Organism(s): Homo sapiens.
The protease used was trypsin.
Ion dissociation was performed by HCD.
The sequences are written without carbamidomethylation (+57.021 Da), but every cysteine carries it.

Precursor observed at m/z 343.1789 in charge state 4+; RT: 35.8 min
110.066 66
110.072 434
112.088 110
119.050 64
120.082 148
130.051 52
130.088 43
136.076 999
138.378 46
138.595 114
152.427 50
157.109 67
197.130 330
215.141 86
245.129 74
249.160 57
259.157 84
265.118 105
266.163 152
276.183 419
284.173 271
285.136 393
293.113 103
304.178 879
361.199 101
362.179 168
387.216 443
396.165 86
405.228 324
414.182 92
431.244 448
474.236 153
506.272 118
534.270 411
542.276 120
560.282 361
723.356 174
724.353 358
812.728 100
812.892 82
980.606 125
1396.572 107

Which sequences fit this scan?
RFTEIYEFHK (confident)

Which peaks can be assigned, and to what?
immonium H: 110.072
immonium R-NH3: 112.088
immonium F: 120.082
y1-NH3: 130.088
immonium Y: 136.076
internal-YE-CO: 265.118
y2-H2O: 266.163
a2: 276.183
y2: 284.173
internal-FH: 285.136
internal-YE: 293.113
b2: 304.178
y5++: 362.179
b3-H2O: 387.216
b3: 405.228
internal-EFH: 414.182
y3: 431.244
y7-H2O++: 474.236
a4: 506.272
b4: 534.270
y4-H2O: 542.276
y4: 560.282
y5: 723.356